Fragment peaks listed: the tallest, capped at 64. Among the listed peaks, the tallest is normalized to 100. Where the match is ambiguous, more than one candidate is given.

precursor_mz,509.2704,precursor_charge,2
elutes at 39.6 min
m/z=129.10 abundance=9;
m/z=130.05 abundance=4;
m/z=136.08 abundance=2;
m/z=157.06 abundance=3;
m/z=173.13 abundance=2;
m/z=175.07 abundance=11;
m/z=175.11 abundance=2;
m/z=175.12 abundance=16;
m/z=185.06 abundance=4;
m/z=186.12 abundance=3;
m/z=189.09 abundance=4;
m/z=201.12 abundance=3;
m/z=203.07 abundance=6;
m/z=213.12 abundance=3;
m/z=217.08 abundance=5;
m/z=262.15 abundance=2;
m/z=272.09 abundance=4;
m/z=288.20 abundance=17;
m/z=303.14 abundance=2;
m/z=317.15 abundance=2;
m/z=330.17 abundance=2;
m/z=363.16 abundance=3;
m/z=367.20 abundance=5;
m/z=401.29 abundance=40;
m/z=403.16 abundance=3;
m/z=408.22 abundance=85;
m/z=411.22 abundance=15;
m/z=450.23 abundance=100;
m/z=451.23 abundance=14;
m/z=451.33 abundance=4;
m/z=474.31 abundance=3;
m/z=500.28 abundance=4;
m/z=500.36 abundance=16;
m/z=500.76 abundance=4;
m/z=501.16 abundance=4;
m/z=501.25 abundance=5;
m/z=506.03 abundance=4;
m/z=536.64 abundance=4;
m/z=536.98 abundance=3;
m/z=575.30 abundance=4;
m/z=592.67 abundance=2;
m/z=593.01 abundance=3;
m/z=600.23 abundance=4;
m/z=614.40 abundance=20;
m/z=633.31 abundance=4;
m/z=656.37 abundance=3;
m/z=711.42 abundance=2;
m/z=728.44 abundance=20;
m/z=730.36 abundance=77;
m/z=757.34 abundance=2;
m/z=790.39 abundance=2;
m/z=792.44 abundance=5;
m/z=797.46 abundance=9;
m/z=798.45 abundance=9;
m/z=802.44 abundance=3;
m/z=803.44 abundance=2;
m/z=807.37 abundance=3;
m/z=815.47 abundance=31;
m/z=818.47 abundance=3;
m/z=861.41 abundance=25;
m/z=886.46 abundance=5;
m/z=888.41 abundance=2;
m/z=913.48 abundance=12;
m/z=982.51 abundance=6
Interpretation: DSSNNVILR [0.99]
PTMs: none | Error: +1.2 ppm | Bond coverage: 7 of 8 | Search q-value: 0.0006 | Order taken from the database: D1-S2
What each peak is:
m/z=129.10 abundance=9 id=n/a;
m/z=130.05 abundance=4 id=n/a;
m/z=136.08 abundance=2 id=n/a;
m/z=157.06 abundance=3 id=n/a;
m/z=173.13 abundance=2 id=n/a;
m/z=175.07 abundance=11 id=a2;
m/z=175.11 abundance=2 id=n/a;
m/z=175.12 abundance=16 id=y1;
m/z=185.06 abundance=4 id=b2-H2O;
m/z=186.12 abundance=3 id=n/a;
m/z=189.09 abundance=4 id=n/a;
m/z=201.12 abundance=3 id=n/a;
m/z=203.07 abundance=6 id=b2;
m/z=213.12 abundance=3 id=n/a;
m/z=217.08 abundance=5 id=n/a;
m/z=262.15 abundance=2 id=n/a;
m/z=272.09 abundance=4 id=b3-H2O;
m/z=288.20 abundance=17 id=y2;
m/z=303.14 abundance=2 id=n/a;
m/z=317.15 abundance=2 id=n/a;
m/z=330.17 abundance=2 id=n/a;
m/z=363.16 abundance=3 id=n/a;
m/z=367.20 abundance=5 id=n/a;
m/z=401.29 abundance=40 id=y3;
m/z=403.16 abundance=3 id=internal SSNN;
m/z=408.22 abundance=85 id=n/a;
m/z=411.22 abundance=15 id=n/a;
m/z=450.23 abundance=100 id=n/a;
m/z=451.23 abundance=14 id=n/a;
m/z=451.33 abundance=4 id=n/a;
m/z=474.31 abundance=3 id=n/a;
m/z=500.28 abundance=4 id=n/a;
m/z=500.36 abundance=16 id=y4;
m/z=500.76 abundance=4 id=precursor-NH3++;
m/z=501.16 abundance=4 id=b5-NH3;
m/z=501.25 abundance=5 id=n/a;
m/z=506.03 abundance=4 id=n/a;
m/z=536.64 abundance=4 id=n/a;
m/z=536.98 abundance=3 id=n/a;
m/z=575.30 abundance=4 id=n/a;
m/z=592.67 abundance=2 id=n/a;
m/z=593.01 abundance=3 id=n/a;
m/z=600.23 abundance=4 id=b6-NH3;
m/z=614.40 abundance=20 id=y5;
m/z=633.31 abundance=4 id=n/a;
m/z=656.37 abundance=3 id=n/a;
m/z=711.42 abundance=2 id=y6-NH3;
m/z=728.44 abundance=20 id=y6;
m/z=730.36 abundance=77 id=n/a;
m/z=757.34 abundance=2 id=n/a;
m/z=790.39 abundance=2 id=n/a;
m/z=792.44 abundance=5 id=n/a;
m/z=797.46 abundance=9 id=y7-H2O;
m/z=798.45 abundance=9 id=y7-NH3;
m/z=802.44 abundance=3 id=n/a;
m/z=803.44 abundance=2 id=n/a;
m/z=807.37 abundance=3 id=n/a;
m/z=815.47 abundance=31 id=y7;
m/z=818.47 abundance=3 id=n/a;
m/z=861.41 abundance=25 id=n/a;
m/z=886.46 abundance=5 id=n/a;
m/z=888.41 abundance=2 id=n/a;
m/z=913.48 abundance=12 id=n/a;
m/z=982.51 abundance=6 id=n/a

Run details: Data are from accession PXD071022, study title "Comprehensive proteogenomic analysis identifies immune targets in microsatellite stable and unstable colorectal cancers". Species sampled: Homo sapiens. Recorded for this sample: material: primary tumor tissue (colon); clinical group: colorectal adenocarcinoma; extract: HLA class I peptides (W6/32 immunoprecipitation). A protease was not used on the sample before the peptides were measured. MS used: Orbitrap Ascend.